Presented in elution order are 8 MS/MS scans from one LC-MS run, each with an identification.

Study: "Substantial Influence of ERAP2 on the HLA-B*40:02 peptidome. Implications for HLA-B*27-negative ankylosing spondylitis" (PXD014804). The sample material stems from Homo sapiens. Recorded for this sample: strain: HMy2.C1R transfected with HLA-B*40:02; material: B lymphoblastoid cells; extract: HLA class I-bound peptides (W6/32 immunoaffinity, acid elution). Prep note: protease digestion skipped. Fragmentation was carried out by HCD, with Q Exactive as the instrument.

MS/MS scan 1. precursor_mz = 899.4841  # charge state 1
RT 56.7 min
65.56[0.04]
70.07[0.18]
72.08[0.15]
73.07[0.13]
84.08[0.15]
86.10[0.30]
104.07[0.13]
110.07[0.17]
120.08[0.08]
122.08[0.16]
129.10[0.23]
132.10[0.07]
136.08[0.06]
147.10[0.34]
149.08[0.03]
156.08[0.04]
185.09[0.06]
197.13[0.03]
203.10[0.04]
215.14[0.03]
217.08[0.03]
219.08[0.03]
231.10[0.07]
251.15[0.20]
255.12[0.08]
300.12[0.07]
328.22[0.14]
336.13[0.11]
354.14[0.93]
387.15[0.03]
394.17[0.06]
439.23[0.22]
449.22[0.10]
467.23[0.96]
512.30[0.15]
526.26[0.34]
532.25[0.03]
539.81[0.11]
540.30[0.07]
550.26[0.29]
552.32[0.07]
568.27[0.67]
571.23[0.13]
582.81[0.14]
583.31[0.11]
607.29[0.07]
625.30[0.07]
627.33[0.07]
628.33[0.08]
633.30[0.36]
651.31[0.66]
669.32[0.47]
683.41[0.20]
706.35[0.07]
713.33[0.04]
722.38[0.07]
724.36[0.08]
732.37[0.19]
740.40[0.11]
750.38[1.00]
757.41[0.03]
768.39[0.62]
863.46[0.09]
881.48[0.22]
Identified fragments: 132.10 -> y1; 683.41 -> y6; 217.08 -> b2; 354.14 -> b3; 467.23 -> b4; 568.27 -> b5; 669.32 -> b6; 768.39 -> b7; 449.22 -> b4-H2O; 550.26 -> b5-H2O; 651.31 -> b6-H2O; 750.38 -> b7-H2O; 439.23 -> a4; 740.40 -> a7; 881.48 -> precursor-H2O; 185.09 -> internal TT-H2O; 197.13 -> internal LT-H2O; 203.10 -> internal TT; 215.14 -> internal LT; 251.15 -> internal HL; 72.08 -> imm. V; 86.10 -> imm. L/I; 110.07 -> imm. H
Candidate: TDHLTTVL
Assignment confidence: 99%
Could also be: none found
Share of listed intensity explained: 62%

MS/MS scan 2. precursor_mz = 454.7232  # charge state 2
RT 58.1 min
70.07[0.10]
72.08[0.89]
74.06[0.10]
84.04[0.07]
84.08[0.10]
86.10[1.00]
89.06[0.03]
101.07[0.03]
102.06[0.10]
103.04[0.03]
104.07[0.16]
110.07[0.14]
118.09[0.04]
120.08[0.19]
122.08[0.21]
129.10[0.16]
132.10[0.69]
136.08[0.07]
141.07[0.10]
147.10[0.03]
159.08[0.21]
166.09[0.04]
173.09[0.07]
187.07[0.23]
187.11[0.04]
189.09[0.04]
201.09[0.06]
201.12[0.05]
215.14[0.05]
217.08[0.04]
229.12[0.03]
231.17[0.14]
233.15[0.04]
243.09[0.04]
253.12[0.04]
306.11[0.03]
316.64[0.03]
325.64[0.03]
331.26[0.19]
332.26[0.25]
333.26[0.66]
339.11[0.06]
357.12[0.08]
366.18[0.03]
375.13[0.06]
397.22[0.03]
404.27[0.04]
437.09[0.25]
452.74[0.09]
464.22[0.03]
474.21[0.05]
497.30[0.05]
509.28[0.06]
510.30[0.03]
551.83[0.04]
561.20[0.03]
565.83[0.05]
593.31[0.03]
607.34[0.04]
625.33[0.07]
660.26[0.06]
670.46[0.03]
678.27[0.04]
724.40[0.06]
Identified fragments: 132.10 -> y1; 231.17 -> y2; 187.07 -> b2; 678.27 -> b7; 561.20 -> b6-H2O; 660.26 -> b7-H2O; 159.08 -> a2; 187.11 -> internal SV; 189.09 -> internal ES-CO; 217.08 -> internal ES; 306.11 -> internal SAM(+15.99); 72.08 -> imm. V; 84.04 -> imm. E-H2O; 86.10 -> imm. L/I; 102.06 -> imm. E
Candidate: GESAM(+15.99)SVVL
Assignment confidence: 90%
Could also be: none found
Share of listed intensity explained: 46%

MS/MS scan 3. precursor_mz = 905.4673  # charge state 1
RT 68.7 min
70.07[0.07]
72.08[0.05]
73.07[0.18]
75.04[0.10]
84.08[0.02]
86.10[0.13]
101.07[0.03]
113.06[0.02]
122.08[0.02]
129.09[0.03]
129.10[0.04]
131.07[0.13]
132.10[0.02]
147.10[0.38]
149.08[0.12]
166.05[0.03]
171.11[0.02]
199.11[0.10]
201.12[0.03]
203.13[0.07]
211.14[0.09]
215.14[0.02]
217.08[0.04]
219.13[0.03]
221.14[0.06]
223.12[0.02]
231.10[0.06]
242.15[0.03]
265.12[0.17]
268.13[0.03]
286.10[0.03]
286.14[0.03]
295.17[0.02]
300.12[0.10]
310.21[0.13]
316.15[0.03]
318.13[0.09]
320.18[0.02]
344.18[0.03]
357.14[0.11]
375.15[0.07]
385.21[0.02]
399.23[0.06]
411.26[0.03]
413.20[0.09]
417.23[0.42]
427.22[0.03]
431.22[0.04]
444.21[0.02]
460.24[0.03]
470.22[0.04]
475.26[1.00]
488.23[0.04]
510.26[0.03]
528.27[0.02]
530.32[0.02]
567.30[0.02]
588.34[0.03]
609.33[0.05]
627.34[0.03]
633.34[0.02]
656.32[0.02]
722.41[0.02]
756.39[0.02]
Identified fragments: 166.05 -> y1; 265.12 -> y2; 475.26 -> y4; 588.34 -> y5; 217.08 -> b2; 318.13 -> b3; 431.22 -> b4; 528.27 -> b5; 201.12 -> y2-CH4SO; 411.26 -> y4-CH4SO; 413.20 -> b4-H2O; 510.26 -> b5-H2O; 722.41 -> b7-H2O; 310.21 -> internal PLV; 344.18 -> internal ETI; 70.07 -> imm. P; 72.08 -> imm. V; 86.10 -> imm. L/I
Candidate: SETIPLVM(+15.99)
Assignment confidence: 99%
Could also be: none found
Share of listed intensity explained: 41%

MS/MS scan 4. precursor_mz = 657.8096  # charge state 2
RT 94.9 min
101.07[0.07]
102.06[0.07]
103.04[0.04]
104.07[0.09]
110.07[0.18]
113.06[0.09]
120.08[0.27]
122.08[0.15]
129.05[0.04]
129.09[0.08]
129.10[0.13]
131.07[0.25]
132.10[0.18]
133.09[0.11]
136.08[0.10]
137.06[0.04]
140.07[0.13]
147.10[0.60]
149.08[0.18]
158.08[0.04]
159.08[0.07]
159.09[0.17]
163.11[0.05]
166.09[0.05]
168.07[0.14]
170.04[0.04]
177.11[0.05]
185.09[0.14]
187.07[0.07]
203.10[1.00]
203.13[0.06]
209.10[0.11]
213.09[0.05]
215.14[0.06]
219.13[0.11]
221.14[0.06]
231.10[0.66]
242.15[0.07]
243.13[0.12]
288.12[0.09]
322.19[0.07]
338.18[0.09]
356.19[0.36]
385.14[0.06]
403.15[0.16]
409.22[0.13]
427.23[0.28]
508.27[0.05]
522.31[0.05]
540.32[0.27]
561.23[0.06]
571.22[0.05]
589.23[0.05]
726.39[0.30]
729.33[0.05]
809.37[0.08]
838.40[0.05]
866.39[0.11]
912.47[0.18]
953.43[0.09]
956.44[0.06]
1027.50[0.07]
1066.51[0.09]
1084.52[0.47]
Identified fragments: 132.10 -> y1; 219.13 -> y2; 356.19 -> y3; 427.23 -> y4; 540.32 -> y5; 726.39 -> y6; 912.47 -> y7; 1027.50 -> y8; 1084.52 -> y9; 231.10 -> b2; 288.12 -> b3; 403.15 -> b4; 589.23 -> b5; 338.18 -> y3-H2O; 409.22 -> y4-H2O; 522.31 -> y5-H2O; 1066.51 -> y9-H2O; 213.09 -> b2-H2O; 385.14 -> b4-H2O; 571.22 -> b5-H2O; 203.10 -> a2; 561.23 -> a5; 159.08 -> internal EG-CO; 187.07 -> internal EG; 209.10 -> internal AH; 322.19 -> internal LAH; 102.06 -> imm. E; 110.07 -> imm. H; 159.09 -> imm. W
Candidate: TEGDWWLAHSL
Assignment confidence: 99%
Could also be: none found
Share of listed intensity explained: 60%

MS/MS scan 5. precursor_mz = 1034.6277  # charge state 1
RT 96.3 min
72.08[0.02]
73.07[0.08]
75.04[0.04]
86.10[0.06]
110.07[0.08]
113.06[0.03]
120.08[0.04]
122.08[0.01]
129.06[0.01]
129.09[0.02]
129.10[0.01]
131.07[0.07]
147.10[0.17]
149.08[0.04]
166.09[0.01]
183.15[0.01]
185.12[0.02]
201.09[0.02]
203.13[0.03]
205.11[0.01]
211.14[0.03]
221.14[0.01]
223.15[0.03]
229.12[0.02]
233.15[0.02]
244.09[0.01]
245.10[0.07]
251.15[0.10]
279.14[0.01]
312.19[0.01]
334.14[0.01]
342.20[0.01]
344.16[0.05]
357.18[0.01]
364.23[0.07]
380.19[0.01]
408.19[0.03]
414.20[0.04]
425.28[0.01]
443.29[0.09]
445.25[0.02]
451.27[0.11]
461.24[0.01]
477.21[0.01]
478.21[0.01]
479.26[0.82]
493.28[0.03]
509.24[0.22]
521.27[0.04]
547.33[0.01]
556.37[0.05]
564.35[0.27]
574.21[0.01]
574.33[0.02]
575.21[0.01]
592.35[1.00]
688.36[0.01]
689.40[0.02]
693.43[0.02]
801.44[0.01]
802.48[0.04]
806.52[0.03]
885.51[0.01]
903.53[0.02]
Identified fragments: 233.15 -> y2; 443.29 -> y4; 556.37 -> y5; 693.43 -> y6; 806.52 -> y7; 229.12 -> b2; 342.20 -> b3; 479.26 -> b4; 592.35 -> b5; 689.40 -> b6; 802.48 -> b7; 903.53 -> b8; 574.33 -> b5-H2O; 885.51 -> b8-H2O; 451.27 -> a4; 564.35 -> a5; 183.15 -> internal IP-CO; 211.14 -> internal IP; 223.15 -> internal IH-CO; 251.15 -> internal IH; 312.19 -> internal PIT; 364.23 -> internal IHI; 380.19 -> internal EIH; 493.28 -> internal EIHI; 72.08 -> imm. V; 86.10 -> imm. L/I; 110.07 -> imm. H
Candidate: VEIHIPITL
Assignment confidence: 99%
Could also be: none found
Share of listed intensity explained: 71%

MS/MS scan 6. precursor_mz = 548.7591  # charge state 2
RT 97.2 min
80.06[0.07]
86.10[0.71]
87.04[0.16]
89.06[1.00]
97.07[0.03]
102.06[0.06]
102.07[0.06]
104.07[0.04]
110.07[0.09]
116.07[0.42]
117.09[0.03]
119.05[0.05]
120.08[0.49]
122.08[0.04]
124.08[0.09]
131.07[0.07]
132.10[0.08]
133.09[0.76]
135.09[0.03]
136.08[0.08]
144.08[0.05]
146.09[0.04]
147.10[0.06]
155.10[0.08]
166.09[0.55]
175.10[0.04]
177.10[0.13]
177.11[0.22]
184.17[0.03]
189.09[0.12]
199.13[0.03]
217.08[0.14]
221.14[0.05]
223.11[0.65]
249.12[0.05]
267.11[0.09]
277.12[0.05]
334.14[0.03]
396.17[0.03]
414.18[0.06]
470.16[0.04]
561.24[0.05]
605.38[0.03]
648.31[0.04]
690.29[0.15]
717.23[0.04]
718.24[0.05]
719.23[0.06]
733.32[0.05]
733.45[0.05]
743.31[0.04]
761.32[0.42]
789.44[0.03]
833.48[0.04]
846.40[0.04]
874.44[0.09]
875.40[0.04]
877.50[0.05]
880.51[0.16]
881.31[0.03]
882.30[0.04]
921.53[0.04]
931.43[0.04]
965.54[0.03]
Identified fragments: 166.09 -> y1; 223.11 -> y2; 267.11 -> b2; 414.18 -> b3; 561.24 -> b4; 690.29 -> b5; 761.32 -> b6; 931.43 -> b8; 396.17 -> b3-H2O; 743.31 -> b6-H2O; 86.10 -> imm. L/I; 102.06 -> imm. E; 110.07 -> imm. H; 120.08 -> imm. F
Candidate: HEFFEAIGF
Assignment confidence: 99%
Could also be: none found
Share of listed intensity explained: 40%

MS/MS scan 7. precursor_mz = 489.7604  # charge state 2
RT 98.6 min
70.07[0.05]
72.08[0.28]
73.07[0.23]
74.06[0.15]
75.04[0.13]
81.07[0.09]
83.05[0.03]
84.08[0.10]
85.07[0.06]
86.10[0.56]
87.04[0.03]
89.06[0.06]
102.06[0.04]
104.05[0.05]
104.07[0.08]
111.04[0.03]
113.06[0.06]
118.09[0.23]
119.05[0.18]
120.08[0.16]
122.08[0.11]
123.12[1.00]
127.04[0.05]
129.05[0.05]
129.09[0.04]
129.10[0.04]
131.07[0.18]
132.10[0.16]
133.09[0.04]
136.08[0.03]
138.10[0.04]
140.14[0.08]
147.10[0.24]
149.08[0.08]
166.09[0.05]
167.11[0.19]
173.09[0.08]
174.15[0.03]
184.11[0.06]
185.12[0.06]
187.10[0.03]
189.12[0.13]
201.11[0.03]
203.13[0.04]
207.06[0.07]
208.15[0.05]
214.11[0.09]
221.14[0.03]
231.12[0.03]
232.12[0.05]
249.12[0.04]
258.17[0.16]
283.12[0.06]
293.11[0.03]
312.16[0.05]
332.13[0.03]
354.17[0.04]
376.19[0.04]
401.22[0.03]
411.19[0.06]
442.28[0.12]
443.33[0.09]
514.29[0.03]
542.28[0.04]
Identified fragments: 118.09 -> y1; 189.12 -> y2; 542.28 -> b5; 354.17 -> b3-H2O; 411.19 -> b4-H2O; 102.06 -> a1; 72.08 -> imm. V; 74.06 -> imm. T; 86.10 -> imm. L/I; 120.08 -> imm. F
Candidate: EELGLFTAV
Assignment confidence: 90%
Could also be: none found
Share of listed intensity explained: 25%

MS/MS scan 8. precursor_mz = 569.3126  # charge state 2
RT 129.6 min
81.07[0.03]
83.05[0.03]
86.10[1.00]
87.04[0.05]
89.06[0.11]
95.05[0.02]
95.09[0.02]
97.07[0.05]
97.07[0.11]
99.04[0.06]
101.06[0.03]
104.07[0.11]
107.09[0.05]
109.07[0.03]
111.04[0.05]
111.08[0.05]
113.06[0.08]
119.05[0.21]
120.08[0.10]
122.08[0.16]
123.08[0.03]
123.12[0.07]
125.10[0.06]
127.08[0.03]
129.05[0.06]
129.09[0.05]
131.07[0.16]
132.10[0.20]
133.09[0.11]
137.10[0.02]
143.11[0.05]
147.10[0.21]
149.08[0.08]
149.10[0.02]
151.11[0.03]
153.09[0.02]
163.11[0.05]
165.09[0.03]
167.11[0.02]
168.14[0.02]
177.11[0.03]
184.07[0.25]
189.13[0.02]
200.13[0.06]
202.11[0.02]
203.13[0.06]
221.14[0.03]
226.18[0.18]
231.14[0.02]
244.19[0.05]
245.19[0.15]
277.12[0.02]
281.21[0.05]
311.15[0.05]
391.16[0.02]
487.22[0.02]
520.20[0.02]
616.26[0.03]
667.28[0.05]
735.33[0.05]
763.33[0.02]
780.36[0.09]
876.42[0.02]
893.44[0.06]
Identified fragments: 132.10 -> y1; 245.19 -> y2; 277.12 -> b2; 391.16 -> b3; 520.20 -> b4; 667.28 -> b5; 780.36 -> b6; 893.44 -> b7; 763.33 -> b6-NH3; 876.42 -> b7-NH3; 86.10 -> imm. L/I; 120.08 -> imm. F
Candidate: FENEFLLLL
Assignment confidence: 99%
Could also be: none found
Share of listed intensity explained: 35%